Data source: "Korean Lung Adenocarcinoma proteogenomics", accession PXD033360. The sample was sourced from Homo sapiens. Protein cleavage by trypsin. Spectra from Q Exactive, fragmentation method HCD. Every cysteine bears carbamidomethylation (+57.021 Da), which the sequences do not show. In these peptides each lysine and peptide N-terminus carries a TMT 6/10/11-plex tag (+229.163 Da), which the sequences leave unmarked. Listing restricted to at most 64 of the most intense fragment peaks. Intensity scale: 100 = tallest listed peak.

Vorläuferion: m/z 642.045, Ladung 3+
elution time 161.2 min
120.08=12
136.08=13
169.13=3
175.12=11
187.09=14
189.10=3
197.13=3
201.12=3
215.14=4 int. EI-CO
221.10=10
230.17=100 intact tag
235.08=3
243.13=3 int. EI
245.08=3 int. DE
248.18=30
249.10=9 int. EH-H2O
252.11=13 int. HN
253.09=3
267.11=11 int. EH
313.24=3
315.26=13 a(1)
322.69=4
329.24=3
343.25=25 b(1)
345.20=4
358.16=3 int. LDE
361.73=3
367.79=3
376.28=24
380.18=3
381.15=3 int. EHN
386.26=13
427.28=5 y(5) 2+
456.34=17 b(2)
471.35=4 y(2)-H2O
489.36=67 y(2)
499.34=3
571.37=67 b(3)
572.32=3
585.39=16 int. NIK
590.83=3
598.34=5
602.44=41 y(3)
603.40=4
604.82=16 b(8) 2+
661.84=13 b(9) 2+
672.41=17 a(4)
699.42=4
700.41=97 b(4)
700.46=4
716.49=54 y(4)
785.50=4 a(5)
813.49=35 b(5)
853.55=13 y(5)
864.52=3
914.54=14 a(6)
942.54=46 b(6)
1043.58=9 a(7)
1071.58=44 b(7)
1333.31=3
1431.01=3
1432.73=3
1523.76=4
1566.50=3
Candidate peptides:
#1 ILDEIEEHNIKI, 0.99
Modifications: only the fixed ones
Chemical formula: C81[13C]8H148N18[15N]2O26
Calculated mass: 1923.1083 Da
Observed mass: 1923.113 Da
Order not fixed by the main ion series: K11-I12